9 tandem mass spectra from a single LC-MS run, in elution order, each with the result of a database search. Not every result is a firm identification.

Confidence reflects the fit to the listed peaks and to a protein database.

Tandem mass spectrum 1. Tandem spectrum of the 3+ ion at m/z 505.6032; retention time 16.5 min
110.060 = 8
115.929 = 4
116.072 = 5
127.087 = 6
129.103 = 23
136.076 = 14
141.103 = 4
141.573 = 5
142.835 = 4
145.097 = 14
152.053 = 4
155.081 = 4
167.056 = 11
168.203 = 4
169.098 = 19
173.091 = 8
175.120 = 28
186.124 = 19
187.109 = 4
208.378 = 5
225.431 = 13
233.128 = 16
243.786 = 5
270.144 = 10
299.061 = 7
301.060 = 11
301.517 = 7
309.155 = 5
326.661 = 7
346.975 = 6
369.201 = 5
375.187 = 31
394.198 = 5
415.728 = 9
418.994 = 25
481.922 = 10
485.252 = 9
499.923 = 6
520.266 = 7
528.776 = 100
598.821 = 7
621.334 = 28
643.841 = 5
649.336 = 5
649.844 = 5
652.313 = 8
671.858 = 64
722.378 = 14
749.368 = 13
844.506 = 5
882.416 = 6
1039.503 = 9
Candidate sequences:
1. ATTK[+57.0215]PEREEQLR [0.75]
Ions assigned: y(8)^2 528.776, y(10)^2 671.858, y(9)^2 621.334, y(1) 175.120, y(11)^2 722.378, a(2) 145.097, b(5)-NH3^2 270.144, y(11)^3 481.922, y(6)^2 415.728, b(2) 173.091, y(8)-NH3^2 520.266, precursor-NH3^3 499.923, b(2)-H2O 155.081

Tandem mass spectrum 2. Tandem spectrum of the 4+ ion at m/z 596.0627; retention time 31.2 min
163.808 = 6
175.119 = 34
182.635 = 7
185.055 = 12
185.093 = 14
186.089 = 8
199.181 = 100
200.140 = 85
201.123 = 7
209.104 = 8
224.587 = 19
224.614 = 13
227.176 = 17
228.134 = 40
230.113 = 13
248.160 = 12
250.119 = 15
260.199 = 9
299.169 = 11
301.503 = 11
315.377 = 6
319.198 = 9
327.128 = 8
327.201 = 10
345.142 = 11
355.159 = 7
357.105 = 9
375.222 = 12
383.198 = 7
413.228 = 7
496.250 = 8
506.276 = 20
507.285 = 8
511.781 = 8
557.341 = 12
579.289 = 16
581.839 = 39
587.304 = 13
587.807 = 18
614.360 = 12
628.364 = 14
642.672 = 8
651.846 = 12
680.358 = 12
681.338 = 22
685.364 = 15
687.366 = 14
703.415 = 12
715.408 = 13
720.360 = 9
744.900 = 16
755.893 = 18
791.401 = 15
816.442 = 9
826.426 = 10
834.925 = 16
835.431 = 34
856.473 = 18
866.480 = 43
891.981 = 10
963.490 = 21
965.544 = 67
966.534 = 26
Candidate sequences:
1. IINN[+0.9840]GSISAHAPRPNSAPYTATK [0.75]
2. IIN[+0.9840]NGSISAHAPRPNSAPYTATK [0.15]
Ions assigned for the leading candidate: a(2) 199.181, y(19)^2 963.490, y(14)^2 755.893, b(2) 227.176, y(16)^2 834.925, y(15)^2 791.401, y(13)^2 687.366, y(2) 248.160, y(6) 680.358, y(12)^2 651.846, y(16)-NH3^2 826.426, y(3) 319.198, y(19)^3 642.672, b(10)-NH3^2 496.250

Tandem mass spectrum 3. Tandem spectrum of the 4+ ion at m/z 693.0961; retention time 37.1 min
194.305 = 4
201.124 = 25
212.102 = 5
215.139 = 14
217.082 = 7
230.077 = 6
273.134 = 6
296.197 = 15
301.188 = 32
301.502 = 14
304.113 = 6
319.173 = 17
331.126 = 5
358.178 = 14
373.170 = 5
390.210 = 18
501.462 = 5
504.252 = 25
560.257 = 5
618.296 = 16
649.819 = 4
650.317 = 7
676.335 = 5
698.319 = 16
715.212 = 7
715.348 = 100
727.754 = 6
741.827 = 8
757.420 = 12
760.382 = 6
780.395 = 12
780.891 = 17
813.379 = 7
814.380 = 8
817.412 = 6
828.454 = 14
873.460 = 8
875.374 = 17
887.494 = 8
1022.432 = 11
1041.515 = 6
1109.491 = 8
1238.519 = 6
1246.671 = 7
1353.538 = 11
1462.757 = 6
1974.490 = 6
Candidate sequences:
1. VTITDSAGKTVLTKDESFC[+57.0215]PNNASGR with an M+1 precursor [0.90]
Theoretical neutral mass: 2767.3447 Da
Matched intensity: 62%
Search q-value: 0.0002
Order taken from the database: V1-T2, I3-K9, T10-K14, S17-F18, S24-R26
Ions assigned: y(7) 715.348, y(5) 504.252, b(2) 201.124, y(4) 390.210, y(3) 319.173, y(8) 875.374, y(6) 618.296, y(7)-NH3 698.319, b(3)-H2O 296.197, y(7)^2 358.178, internal-TI 215.139, b(15)-NH3^2 757.420, y(12) 1353.538, y(10) 1109.491, b(9) 873.460, internal-TD 217.082, y(11) 1238.519, internal-TDS 304.113, b(23)^3 817.412, internal-KDE 373.170, internal-PN 212.102, internal-DSAG 331.126

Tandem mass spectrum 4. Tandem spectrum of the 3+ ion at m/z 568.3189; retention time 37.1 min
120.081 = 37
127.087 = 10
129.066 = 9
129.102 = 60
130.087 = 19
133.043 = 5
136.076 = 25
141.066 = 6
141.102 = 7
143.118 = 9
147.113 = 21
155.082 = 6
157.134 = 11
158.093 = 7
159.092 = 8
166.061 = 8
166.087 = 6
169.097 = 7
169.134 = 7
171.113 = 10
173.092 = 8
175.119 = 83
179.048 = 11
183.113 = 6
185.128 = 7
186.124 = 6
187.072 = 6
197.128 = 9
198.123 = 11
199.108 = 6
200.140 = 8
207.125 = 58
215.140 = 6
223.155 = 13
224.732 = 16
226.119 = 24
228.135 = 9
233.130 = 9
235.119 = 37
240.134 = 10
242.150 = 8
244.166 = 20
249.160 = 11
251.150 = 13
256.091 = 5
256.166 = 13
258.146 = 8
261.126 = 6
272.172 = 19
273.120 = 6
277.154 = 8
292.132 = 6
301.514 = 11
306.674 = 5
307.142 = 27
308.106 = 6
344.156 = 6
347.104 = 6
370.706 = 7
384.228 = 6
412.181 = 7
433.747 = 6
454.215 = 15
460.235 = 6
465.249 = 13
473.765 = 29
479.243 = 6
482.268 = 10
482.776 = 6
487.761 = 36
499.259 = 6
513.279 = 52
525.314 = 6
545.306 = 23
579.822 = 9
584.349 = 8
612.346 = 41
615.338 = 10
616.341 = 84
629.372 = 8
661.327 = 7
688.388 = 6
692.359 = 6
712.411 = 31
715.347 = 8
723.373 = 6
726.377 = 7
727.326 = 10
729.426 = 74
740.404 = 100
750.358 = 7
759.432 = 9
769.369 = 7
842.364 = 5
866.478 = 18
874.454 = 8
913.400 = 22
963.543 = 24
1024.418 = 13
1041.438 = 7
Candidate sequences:
1. [+57.0215]-RLGEVQPHLAALADR [0.50]
2. RLGE[+57.0215]VQPHLAALADR [0.10]
Ions assigned for the leading candidate: b(6) 740.404, y(6) 616.341, y(1) 175.119, y(7) 729.426, internal-PH-CO 207.125, b(4) 513.279, b(5) 612.346, internal-PH 235.119, b(8)^2 487.761, a(6) 712.411, y(9)-NH3^2 473.765, y(9) 963.543, internal-QP 226.119, y(5) 545.306, y(8) 866.478, internal-HL-CO 223.155, internal-LAA 256.166, internal-HL 251.150, internal-QP-CO 198.123, internal-LA-CO 157.134, y(9)^2 482.268, internal-LG 171.113, b(11)^2 615.338, internal-LG-CO 143.118, b(10)^2 579.822, internal-VQ 228.135, a(5) 584.349, internal-VQ-CO 200.140, b(6)^2 370.706, internal-LA 185.128, y(1)-NH3 158.093, internal-GE 187.072, b(6)-NH3 723.373, y(3)-NH3 344.156, b(8)-NH3^2 479.243, y(2)-NH3 273.120, y(8)^2 433.747, b(5)^2 306.674

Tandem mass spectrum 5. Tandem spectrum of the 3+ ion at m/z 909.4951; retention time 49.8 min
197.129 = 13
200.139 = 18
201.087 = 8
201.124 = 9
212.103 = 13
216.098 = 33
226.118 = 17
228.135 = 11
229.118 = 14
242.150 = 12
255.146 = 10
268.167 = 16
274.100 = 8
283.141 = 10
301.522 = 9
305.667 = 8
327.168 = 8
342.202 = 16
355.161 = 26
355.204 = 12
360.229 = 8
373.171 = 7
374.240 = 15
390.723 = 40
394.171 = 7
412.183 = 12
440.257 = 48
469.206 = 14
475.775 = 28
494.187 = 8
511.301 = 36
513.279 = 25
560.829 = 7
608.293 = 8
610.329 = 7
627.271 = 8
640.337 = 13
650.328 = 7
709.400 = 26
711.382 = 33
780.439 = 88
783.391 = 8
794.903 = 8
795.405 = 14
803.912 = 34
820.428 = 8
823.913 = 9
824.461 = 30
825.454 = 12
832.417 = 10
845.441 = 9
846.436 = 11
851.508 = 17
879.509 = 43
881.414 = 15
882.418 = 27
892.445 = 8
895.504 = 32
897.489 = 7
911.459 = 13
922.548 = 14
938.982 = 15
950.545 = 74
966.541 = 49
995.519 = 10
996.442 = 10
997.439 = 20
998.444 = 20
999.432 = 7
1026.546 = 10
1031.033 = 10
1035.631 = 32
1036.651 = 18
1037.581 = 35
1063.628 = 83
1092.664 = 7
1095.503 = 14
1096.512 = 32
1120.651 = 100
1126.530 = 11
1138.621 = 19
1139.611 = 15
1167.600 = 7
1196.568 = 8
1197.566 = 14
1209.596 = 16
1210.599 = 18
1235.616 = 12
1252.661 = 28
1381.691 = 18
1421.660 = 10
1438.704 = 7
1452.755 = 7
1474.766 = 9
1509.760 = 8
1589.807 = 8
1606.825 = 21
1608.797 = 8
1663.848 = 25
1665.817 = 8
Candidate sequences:
1. [+57.0215]-RIGEPVAVALGPGAENTAAALAEHGAVK [0.70]
Ions assigned: b(11) 1120.651, b(7) 780.439, b(10) 1063.628, b(9) 950.545, y(10) 966.541, b(8)^2 440.257, b(8) 879.509, b(7)^2 390.723, y(5) 511.301, y(11) 1037.581, y(17)^2 803.912, y(7) 711.382, internal-NT 216.098, a(10) 1035.631, y(9) 895.504, y(8) 824.461, y(13) 1252.661, b(9)^2 475.775, internal-PGAE 355.161, b(6) 709.400, b(4) 513.279, y(18) 1663.848, y(17) 1606.825, y(12) 1138.621, y(14) 1381.691, internal-PGA 226.118, a(8) 851.508, internal-PVA 268.167, y(4) 374.240, internal-PGAEN 469.206, y(17)-NH3^2 795.405, a(9) 922.548, internal-PV 197.129, y(6) 640.337, internal-GPG 212.103, internal-AVA 242.150, b(6)^2 355.204, internal-GAV 228.135, y(18)^2 832.417, internal-GPGA 283.141, b(17)^2 845.441, y(18)-NH3^2 823.913, y(17)-NH3 1589.807, internal-AE 201.087, y(17)-H2O^2 794.903, y(16) 1509.760, b(5)^2 305.667, b(11)^2 560.829, y(15) 1452.755, b(5) 610.329

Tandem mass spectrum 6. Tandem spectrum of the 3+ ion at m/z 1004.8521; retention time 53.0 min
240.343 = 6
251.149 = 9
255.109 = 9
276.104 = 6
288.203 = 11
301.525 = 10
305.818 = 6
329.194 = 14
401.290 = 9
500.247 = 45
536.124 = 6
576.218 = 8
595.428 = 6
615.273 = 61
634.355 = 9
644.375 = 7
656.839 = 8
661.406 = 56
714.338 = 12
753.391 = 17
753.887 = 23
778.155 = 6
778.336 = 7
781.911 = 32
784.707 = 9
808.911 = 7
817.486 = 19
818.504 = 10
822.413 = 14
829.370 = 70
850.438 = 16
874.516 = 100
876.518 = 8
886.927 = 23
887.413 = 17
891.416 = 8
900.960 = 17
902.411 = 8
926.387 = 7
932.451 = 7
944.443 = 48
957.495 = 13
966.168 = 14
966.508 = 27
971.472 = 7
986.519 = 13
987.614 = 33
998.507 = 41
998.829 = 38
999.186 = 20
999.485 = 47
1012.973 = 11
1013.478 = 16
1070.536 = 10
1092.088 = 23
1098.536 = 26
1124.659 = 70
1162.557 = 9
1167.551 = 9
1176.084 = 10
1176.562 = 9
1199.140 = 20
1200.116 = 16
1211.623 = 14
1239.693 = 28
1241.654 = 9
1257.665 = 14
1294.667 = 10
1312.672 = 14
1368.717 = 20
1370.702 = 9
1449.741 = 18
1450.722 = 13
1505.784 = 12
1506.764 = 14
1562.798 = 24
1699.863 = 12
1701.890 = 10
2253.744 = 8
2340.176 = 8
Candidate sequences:
1. DRLDDVDGIVLTHGHEDHIGGVPYLLR with an M+1 precursor [0.99]
Theoretical neutral mass: 3010.5261 Da
Matched intensity: 79%
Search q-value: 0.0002
Order taken from the database: L3-D4, G8-I9, G21-V22, P23-Y24, L26-R27
Ions assigned: y(8) 874.516, y(10) 1124.659, b(7) 829.370, b(5) 615.273, y(5) 661.406, b(17)^2 944.443, b(9) 999.485, b(4) 500.247, precursor-H2O^3 998.507, precursor-NH3^3 998.829, y(9) 987.614, y(14)^2 781.911, y(11) 1239.693, y(26)^3 iso1 966.508, b(10) 1098.536, y(14) 1562.798, y(20)^2 1092.088, b(16)^2 886.927, b(14)^2 753.887, y(12) 1368.717, y(22)^2 1199.140, y(7) 817.486, b(13) 1449.741, y(16)^2 900.960, y(13)^2 753.391, y(15)^2 850.438, b(18)^2 iso1 1013.478, b(12) 1312.672, b(11) 1211.623, b(14) 1506.764, y(26)^3 966.168, b(15)^2 822.413, y(17)^2 957.495, b(6) 714.338, y(15) 1699.863, y(13) 1505.784, b(18)^2 1012.973, y(2) 288.203, b(12)-H2O 1294.667, b(22)^2 1176.084, y(25)^2 1370.702, b(2)-NH3 255.109, internal-HI 251.149, y(3) 401.290, b(22)-NH3^2 1167.551, b(12)^2 656.839, y(5)-NH3 644.375

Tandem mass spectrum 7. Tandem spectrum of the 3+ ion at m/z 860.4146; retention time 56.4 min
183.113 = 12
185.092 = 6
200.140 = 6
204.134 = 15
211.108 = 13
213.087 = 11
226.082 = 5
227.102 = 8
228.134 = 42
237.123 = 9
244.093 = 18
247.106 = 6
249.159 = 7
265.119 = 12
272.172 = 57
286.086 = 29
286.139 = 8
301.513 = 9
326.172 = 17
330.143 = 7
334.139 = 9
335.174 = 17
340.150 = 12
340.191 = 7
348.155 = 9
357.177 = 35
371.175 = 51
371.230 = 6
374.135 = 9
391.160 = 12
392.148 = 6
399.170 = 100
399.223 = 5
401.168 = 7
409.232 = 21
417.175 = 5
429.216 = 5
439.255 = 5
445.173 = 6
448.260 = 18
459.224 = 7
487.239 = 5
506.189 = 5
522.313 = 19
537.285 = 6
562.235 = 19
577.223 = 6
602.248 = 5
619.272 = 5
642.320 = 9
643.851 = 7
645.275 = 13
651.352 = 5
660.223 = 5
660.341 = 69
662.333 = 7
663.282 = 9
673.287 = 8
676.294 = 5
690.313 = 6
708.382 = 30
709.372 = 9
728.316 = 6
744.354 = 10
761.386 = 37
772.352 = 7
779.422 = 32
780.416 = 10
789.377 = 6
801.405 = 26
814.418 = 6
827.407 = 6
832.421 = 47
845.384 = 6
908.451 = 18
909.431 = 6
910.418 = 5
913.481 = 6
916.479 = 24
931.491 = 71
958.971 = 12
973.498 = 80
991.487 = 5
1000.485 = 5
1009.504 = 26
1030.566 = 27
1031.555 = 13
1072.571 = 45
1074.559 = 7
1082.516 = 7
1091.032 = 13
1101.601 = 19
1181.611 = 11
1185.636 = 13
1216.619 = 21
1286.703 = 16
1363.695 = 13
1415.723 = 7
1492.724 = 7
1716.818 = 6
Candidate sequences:
1. C[+39.9949]AALYTTVDGEETLVGHAGELHPR [0.70]
Ions assigned: b(4) 399.170, y(9) 973.498, y(2) 272.172, a(4) 371.175, y(10) 1072.571, y(7) 779.422, y(6) 708.382, b(3) 286.086, y(15)^2 801.405, y(19)^2 1009.504, y(8) 916.479, y(3) 409.232, b(5) 562.235, y(4) 522.313, y(17)^2 908.451, y(12) 1286.703, b(6)-H2O 645.275, y(20)^2 1091.032, y(11) 1185.636, internal-YT 265.119, y(18)^2 958.971, b(6) 663.282, internal-YT-CO 237.123, internal-VDGE 401.168, y(13) 1415.723, y(20)-NH3^2 1082.516, y(12)^2 643.851, internal-TLVG 371.230, y(16) 1716.818, b(8)-H2O 845.384, internal-YT-H2O 247.106, y(19)-H2O^2 1000.485, y(5) 651.352

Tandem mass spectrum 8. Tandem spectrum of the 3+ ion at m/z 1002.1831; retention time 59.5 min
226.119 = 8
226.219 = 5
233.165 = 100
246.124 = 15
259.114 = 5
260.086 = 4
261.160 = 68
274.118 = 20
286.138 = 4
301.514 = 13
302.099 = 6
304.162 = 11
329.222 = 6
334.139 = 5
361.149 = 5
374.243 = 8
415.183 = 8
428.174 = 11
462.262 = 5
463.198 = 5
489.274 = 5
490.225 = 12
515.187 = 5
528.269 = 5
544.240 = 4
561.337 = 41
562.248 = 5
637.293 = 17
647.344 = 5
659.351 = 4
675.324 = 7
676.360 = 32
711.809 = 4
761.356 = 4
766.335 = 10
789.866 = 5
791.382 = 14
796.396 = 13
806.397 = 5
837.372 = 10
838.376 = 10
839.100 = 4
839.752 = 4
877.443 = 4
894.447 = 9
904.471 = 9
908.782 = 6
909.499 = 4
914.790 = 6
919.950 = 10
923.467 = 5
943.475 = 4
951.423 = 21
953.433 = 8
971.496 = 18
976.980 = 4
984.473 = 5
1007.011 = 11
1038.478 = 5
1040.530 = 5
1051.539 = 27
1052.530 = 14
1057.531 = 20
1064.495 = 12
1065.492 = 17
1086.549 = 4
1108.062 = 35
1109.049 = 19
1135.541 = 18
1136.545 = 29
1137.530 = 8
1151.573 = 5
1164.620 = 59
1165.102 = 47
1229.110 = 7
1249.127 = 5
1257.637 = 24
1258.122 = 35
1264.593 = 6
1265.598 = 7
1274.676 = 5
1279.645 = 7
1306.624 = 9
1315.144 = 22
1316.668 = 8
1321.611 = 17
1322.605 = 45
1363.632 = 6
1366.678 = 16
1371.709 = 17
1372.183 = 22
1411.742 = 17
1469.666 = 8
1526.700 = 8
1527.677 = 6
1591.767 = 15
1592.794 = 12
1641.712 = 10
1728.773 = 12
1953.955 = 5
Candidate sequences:
1. FLLDGELTTAGRHPQSDIFLDDVTVSR with an M+2 precursor [0.99]
Theoretical neutral mass: 3001.5145 Da
Matched intensity: 50%
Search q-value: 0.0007
Order taken from the database: F1-L2, G11-R12, P14-Q15, T24-R27
Ions assigned: a(2) 233.165, b(2) 261.160, y(10) 1164.620, y(5) 561.337, y(20)^2 1108.062, y(6) 676.360, y(9) 1051.539, y(23)^2 1257.637, y(24)^2 1315.144, y(19)^2 1057.531, y(17)^2 971.496, b(13) 1411.742, y(25)^2 1371.709, y(12) 1366.678, y(14) 1591.767, y(7) 791.382, y(14)^2 796.396, y(18)^2 1007.011, internal-PQSD 428.174, b(17)^2 919.950, y(8) 904.471, y(24)-NH3^2 1306.624, internal-PQ 226.119, b(3) 374.243, internal-LDGE 415.183, y(11) 1279.645, y(22)^2 1229.110, b(6) 675.324, y(25)^3 914.790, internal-DGE 302.099, b(12) 1274.676, b(4) 489.274, y(4) 462.262, y(23)-NH3^2 1249.127, internal-LDG 286.138

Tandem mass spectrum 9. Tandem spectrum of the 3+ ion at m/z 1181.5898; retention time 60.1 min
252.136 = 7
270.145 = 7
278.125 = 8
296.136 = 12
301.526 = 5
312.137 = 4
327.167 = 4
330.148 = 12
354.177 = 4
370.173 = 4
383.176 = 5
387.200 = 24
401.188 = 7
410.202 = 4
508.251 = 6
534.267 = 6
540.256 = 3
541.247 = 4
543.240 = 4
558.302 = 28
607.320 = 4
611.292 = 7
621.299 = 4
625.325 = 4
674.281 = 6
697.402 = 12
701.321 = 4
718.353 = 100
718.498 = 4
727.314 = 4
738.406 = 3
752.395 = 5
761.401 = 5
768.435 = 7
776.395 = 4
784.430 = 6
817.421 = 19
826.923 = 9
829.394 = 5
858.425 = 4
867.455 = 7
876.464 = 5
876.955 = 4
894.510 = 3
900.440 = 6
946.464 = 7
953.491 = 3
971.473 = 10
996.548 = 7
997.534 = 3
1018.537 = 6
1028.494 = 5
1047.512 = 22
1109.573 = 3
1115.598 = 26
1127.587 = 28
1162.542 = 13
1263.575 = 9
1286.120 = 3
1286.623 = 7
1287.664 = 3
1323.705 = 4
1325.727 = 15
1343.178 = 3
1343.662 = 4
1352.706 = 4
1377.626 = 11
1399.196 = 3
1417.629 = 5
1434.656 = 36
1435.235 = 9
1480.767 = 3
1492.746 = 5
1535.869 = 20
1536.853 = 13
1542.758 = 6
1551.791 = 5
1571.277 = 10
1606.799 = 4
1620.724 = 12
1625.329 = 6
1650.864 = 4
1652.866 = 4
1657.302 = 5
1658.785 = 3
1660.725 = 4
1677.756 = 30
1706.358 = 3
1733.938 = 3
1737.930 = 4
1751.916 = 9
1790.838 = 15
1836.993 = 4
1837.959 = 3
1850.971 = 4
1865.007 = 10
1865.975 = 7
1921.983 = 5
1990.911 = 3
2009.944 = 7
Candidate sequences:
1. MPTAGTDALLRPGAQATVIGWGNTDTEVPSFPDR with an M+1 precursor [0.99]
Theoretical neutral mass: 3540.7307 Da
Matched intensity: 64%
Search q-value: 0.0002
Order taken from the database: M1-P2, T6-D7, P12-A14, P32-R34
Ions assigned: y(6) 718.353, y(13) 1434.656, y(15) 1677.756, b(11) 1127.587, y(3) 387.200, y(9) 1047.512, y(7) 817.421, y(16) 1790.838, y(10) 1162.542, y(14) 1620.724, b(3) 330.148, y(12) 1377.626, b(19) 1865.007, y(30)^2 1571.277, b(10) 971.473, y(11) 1263.575, b(17)^2 826.923, b(18) 1751.916, internal-PTA 270.145, b(18)-H2O^2 867.455, b(4) 401.188, y(8) 946.464, y(24)^2 iso1 1286.623, internal-PTA-H2O 252.136, b(7) 674.281, y(4) 534.267, y(29)^2 1542.758, y(32)^2 1657.302, b(18)^2 876.464, y(13)-NH3 1417.629, b(4)-H2O 383.176, b(16) 1551.791, b(20) 1921.983, y(31)^2 1606.799, y(15)-NH3 1660.725, y(5) 621.299, internal-PTAGTD 543.240, internal-PGAQ 354.177, b(16)^2 776.395, y(6)-NH3 701.321, internal-PTAG 327.167, b(14) 1352.706, b(3)-H2O 312.137, b(17) 1652.866, a(19) 1836.993, b(6)-H2O 541.247, y(3)-NH3 370.173, b(8)-H2O 727.314, b(10)-H2O 953.491, b(15) 1480.767, y(26)^2 1399.196, b(11)-H2O 1109.573, y(24)^2 1286.120, y(18) 1990.911

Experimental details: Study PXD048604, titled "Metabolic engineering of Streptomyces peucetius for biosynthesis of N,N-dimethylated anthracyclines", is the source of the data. The analysed material came from Streptomyces peucetius subsp. caesius. Enzyme: trypsin. Spectra were acquired by HCD fragmentation; the instrument was Q Exactive HF.